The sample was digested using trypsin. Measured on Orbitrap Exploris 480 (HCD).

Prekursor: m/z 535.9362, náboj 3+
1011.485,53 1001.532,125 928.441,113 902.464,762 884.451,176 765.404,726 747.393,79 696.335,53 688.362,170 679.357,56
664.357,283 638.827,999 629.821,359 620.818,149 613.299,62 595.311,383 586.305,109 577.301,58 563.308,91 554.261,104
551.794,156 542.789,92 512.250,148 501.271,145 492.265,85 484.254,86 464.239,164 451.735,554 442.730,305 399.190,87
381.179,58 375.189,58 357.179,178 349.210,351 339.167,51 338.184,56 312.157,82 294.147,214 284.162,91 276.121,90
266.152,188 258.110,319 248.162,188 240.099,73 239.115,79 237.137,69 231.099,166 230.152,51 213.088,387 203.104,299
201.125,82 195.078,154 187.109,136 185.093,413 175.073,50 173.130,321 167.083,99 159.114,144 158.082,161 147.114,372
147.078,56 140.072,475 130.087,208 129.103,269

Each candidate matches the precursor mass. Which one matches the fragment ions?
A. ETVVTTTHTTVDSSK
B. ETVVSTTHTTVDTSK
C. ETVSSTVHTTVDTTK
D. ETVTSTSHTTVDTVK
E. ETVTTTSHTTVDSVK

The answer is C, ETVSSTVHTTVDTTK. b and y ions that find a matching peak: 4 for A, 4 for B, 16 for C, 4 for D and 4 for E.

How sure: very high, 99%
Peak identities:
- y12(2+), 638.827
- y8, 902.464
- y7, 765.404
- y8(2+), 451.735
- b2-H2O, 213.088
- y11(2+), 595.311
- y1, 147.114
- y12-H2O(2+), 629.821
- y3, 349.210
- internal TV-CO, 173.130
- internal SST-H2O, 258.110
- y8-H2O(2+), 442.730
- a2, 203.104
- y6, 664.357
- y1-H2O, 129.103
- y1-NH3, 130.087
- y2, 248.162
- y8-H2O, 884.451
- y13(2+), 688.362
- b2, 231.099
- y4, 464.239
- y10(2+), 551.794
- y9(2+), 501.271
- internal VS-CO, 159.114
- internal VS, 187.109
- y9, 1001.532
- y11-H2O(2+), 586.305
- y10-H2O(2+), 542.789
- y5, 563.308
- internal SST, 276.121
- b4-H2O, 399.190
- y9-H2O(2+), 492.265
- internal TV, 201.125
- b3-H2O, 312.157
- y7-H2O, 747.393
- internal HT, 239.115
- internal VH, 237.137
- internal TVSS, 375.189
- internal TVH, 338.184
- y13-H2O(2+), 679.357
- internal SS-CO, 147.078
- y2-H2O, 230.152
- internal SS, 175.073